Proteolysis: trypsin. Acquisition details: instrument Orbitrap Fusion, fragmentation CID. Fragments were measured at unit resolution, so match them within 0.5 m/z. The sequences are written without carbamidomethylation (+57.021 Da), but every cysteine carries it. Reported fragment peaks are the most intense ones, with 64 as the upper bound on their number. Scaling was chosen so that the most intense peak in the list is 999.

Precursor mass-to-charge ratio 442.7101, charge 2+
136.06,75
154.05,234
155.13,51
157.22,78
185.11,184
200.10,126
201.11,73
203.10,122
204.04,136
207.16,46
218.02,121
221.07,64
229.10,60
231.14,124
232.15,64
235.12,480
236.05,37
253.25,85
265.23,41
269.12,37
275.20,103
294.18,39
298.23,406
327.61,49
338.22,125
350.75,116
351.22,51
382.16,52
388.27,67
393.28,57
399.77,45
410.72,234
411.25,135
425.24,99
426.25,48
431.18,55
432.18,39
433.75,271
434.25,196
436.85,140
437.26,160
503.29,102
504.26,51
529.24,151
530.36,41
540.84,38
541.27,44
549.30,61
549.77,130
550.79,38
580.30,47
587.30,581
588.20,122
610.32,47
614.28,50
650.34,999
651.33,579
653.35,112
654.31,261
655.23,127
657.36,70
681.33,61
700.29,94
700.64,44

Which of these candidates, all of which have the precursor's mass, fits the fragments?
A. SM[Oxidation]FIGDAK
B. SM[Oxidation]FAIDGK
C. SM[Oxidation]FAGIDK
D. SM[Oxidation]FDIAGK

D, i.e. SM[Oxidation]FDIAGK. Match counts for b and y ions: 5 for A, 7 for B, 5 for C and 9 for D.

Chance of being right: 99%
Annotated peaks: 650.34 -> y6 | 235.12 -> b2 | 433.75 -> prec-18(2+) | 204.04 -> y2 | 275.20 -> y3 | 503.29 -> y5 | 388.27 -> y4 | 681.33 -> b6 | 382.16 -> b3 | 610.32 -> b5 | 207.16 -> a2